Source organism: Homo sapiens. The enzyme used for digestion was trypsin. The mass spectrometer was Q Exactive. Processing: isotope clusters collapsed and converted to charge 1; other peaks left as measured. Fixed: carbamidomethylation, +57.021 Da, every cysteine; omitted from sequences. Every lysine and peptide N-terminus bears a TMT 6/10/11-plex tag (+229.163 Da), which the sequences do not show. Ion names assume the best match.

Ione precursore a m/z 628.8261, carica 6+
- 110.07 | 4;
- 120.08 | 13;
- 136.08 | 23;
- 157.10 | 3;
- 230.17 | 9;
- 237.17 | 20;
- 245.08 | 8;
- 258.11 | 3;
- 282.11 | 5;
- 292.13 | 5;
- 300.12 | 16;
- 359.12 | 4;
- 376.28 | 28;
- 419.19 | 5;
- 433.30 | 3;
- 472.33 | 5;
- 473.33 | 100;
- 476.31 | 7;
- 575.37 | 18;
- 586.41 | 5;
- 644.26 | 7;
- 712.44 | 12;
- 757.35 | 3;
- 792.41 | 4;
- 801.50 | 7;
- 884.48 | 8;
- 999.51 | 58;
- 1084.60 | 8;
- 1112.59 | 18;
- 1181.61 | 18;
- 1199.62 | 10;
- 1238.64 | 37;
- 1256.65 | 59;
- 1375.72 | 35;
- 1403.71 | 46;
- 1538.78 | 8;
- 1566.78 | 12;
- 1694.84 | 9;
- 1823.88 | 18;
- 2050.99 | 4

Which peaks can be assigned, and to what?
376.28 y1 +K; 473.33 y2 +P; 237.17 y2++; 586.41 y3 +L; 801.50 y6 +GGT; 476.31 b2 +VF; 575.37 b3 +V; 712.44 b4 +H; 884.48 b6 +GD; 999.51 b7 +D; 1112.59 b8 +L; 1199.62 b9 +S; 1256.65 b10 +G; 1403.71 b11 +F; 1566.78 b12 +Y; 1694.84 b13 +Q; 1823.88 b14 +E; 1181.61 b9-H2O; 1238.64 b10-H2O; 1084.60 a8; 1375.72 a11; 1538.78 a12; 245.08 int(DE); 258.11 int(QE); 282.11 int(PSD-H2O); 292.13 int(YQ); 300.12 int(PSD); 359.12 int(DEN); 110.07 Imm-H; 120.08 Imm-F; 136.08 Imm-Y; 230.17 whole tag

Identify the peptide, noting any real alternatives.
VFVHGDDLSGFYQEIDENILPSDFGGTLPK
Certainty: 0.99